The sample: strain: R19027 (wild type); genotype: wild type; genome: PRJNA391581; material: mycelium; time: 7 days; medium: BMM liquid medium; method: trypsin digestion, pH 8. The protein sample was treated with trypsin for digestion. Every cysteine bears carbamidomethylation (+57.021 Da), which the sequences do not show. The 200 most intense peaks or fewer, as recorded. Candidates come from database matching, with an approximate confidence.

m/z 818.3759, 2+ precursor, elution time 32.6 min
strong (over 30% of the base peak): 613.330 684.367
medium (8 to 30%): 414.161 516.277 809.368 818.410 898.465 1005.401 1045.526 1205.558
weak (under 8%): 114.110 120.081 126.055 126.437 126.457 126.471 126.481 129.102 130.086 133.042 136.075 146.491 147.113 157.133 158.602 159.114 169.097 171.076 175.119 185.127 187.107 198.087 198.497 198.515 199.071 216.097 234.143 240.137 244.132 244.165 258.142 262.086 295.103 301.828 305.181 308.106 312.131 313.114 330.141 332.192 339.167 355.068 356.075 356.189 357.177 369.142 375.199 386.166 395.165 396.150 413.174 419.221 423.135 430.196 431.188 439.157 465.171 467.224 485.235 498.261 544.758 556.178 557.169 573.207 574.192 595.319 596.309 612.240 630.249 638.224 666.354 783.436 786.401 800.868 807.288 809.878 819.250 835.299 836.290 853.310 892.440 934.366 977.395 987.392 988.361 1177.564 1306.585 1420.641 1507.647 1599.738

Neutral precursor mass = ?
Multiplying (m/z − 1.00728) by 2 gives a neutral mass of 1634.737 Da.

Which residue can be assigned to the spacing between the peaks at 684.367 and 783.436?
A residue mass of 99.068, that of valine (V), matches the observed gap of 99.069.

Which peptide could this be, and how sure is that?
  QSNTCFDVAPPSGQK - 99%

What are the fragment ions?
147.113 -> y_1, 332.192 -> y_3, 419.221 -> y_4, 516.277 -> y_5, 613.330 -> y_6, 684.367 -> y_7, 783.436 -> y_8, 898.465 -> y_9, 1045.526 -> y_10, 1205.558 -> y_11, 1420.641 -> y_13, 216.097 -> b_2, 330.141 -> b_3, 431.188 -> b_4, 853.310 -> b_7, 129.102 -> y_1-18, 130.086 -> y_1-17, 258.142 -> y_2-17, 498.261 -> y_5-18, 595.319 -> y_6-18, 596.309 -> y_6-17, 666.354 -> y_7-18, 198.087 -> b_2-18, 199.071 -> b_2-17, 312.131 -> b_3-18, 313.114 -> b_3-17, 413.174 -> b_4-18, 414.161 -> b_4-17, 573.207 -> b_5-18, 574.192 -> b_5-17, 835.299 -> b_7-18, 836.290 -> b_7-17, 934.366 -> b_8-18, 1005.401 -> b_9-18, 809.368 -> parent-18^2+, 169.097 -> internal AP, 262.086 -> internal TC, 308.106 -> internal CF, 339.167 -> internal PPSG, 423.135 -> internal CFD, 467.224 -> internal PPSGQ, 120.081 -> Imm-F, 133.042 -> Imm-C(cam)

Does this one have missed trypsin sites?
Count: 0.

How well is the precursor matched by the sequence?
The deviation from the calculated m/z of 818.3752 is +0.8 ppm.

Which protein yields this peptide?
lytic cellulose monooxygenase (C4-dehydrogenating) (SMACR_01808, A0A8S9A2X0), residues 309 to 323.